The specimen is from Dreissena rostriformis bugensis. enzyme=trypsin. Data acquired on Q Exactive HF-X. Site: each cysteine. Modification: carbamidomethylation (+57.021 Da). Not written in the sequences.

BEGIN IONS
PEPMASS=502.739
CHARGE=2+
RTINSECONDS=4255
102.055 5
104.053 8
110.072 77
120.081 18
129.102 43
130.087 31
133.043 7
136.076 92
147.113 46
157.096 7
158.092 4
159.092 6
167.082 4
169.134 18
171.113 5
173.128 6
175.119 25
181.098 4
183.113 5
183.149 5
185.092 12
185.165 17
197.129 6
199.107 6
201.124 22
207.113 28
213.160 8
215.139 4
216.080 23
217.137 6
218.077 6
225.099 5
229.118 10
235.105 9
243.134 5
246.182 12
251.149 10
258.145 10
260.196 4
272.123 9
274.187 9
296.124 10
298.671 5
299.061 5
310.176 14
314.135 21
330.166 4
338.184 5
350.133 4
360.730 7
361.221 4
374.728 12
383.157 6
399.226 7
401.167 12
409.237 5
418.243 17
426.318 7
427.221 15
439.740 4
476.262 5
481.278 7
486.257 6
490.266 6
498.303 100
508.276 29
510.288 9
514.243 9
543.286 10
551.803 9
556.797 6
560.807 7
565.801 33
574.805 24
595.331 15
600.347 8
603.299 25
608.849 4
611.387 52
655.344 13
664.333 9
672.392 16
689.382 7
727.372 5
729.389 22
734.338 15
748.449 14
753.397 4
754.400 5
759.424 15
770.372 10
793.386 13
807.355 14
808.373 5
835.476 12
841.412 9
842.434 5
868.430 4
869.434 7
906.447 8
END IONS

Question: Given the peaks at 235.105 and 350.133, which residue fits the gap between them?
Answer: Observed difference: 115.028. Matching residue: aspartate (D). Residue mass: 115.027.

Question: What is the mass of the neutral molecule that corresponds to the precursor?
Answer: In daltons, 1003.463, from (m/z − 1.00728) × 2.

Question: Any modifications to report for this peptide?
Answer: No, nothing to report.

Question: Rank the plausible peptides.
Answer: YADFPTYK
Estimated confidence: very strong, 99%

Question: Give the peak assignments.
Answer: 147.113 (y1 +K) | 310.176 (y2 +Y) | 508.276 (y4 +PT) | 655.344 (y5 +F) | 770.372 (y6 +D) | 841.412 (y7 +A) | 235.105 (b2 +YA) | 350.133 (b3 +D) | 129.102 (y1-H2O) | 130.087 (y1-NH3) | 490.266 (y4-H2O) | 207.113 (a2) | 120.081 (Imm-F) | 136.076 (Imm-Y)